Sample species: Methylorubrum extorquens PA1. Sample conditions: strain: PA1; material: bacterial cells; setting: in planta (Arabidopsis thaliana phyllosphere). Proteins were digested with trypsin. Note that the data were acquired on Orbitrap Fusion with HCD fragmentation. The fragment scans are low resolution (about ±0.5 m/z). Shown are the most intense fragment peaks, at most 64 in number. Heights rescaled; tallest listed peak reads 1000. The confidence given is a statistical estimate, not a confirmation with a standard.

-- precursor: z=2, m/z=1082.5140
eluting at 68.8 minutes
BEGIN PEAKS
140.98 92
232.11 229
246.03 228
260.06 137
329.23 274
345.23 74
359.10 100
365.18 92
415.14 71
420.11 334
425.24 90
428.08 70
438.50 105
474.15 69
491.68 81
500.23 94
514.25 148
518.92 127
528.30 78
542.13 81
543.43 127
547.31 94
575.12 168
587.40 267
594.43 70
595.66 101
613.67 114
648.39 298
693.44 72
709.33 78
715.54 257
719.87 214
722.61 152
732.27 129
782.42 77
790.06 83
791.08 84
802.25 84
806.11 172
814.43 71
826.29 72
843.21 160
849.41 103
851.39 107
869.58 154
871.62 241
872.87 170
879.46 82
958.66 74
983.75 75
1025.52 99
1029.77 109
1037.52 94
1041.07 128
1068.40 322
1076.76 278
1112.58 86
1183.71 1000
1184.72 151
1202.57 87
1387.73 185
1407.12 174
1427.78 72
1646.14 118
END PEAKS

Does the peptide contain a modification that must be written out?
Yes. Modification list: carbamidomethylation on C1 and carbamidomethylation on C3.

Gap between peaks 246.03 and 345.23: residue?
The residue matching the gap of 99.20 is valine (V), residue mass 99.07.

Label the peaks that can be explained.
{"246.03": "y2 +AR", "345.23": "y3 +V", "587.40": "y5 +EI", "715.54": "y7 +GA", "814.43": "y8 +V", "871.62": "y9 +G", "958.66": "y10 +S", "1183.71": "y12 +PQ", "1387.73": "y14 +GF", "260.06": "b2 +C(+57.02)V", "420.11": "b3 +C(+57.02)", "648.39": "b5 +VE", "232.11": "a2", "1184.72": "y12 M+1"}

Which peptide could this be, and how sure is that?
C(+57.02)VC(+57.02)VEEGFPQSGVGAEIVAR (confidence 0.99)

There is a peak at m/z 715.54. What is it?
For m/z 715.54, the assignment is y7: the last 7 residues (GAEIVAR), charge 1+.

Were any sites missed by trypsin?
Missed sites: 0.